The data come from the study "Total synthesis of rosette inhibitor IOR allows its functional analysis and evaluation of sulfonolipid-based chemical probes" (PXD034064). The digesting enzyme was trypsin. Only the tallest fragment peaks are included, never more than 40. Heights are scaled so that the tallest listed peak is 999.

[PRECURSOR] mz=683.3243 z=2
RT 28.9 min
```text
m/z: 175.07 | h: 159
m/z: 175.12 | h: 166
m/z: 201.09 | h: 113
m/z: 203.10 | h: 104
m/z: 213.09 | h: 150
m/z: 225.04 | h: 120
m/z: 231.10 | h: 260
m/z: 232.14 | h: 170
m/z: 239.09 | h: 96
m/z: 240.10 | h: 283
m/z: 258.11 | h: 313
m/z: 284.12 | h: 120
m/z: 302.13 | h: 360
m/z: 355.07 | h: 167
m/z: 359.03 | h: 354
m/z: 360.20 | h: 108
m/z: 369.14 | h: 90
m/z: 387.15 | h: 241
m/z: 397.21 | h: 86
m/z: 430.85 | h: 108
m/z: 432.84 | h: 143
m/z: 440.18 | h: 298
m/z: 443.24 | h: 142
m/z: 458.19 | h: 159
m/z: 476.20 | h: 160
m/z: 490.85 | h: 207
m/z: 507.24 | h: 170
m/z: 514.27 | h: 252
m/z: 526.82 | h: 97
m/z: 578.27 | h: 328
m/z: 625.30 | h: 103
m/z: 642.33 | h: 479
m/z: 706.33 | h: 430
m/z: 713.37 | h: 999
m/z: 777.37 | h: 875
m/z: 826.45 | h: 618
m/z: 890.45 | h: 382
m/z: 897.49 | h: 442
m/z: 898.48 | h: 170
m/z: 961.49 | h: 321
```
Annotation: b2 (175.07), y1 (175.12), y2 (232.14), b3-H2O (258.11), int TEA-H2O (284.12), int TEA (302.13), y3 (360.20), b4-H2O (387.15), y4-CH4SO (443.24), b5-H2O (458.19), b5 (476.20), y4 (507.24), y5-CH4SO (514.27), y5 (578.27), y6 (706.33), y7-CH4SO (713.37), y7 (777.37), y8-CH4SO (826.45), y8 (890.45), y9-CH4SO (897.49), y9 (961.49)
Possible sequences:
1. SSTEALAQAM(+15.99)QGR - 99%
Formula: C53H92N18O22S
Calculated monoisotopic mass: 1364.6354 Da
Mass error: -1.0 ppm
Explained intensity: 67%
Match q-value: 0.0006
Taxon: Salpingoeca rosetta
Measured neutral mass: 1364.634 Da
Residues whose order the peaks leave open: T3-E4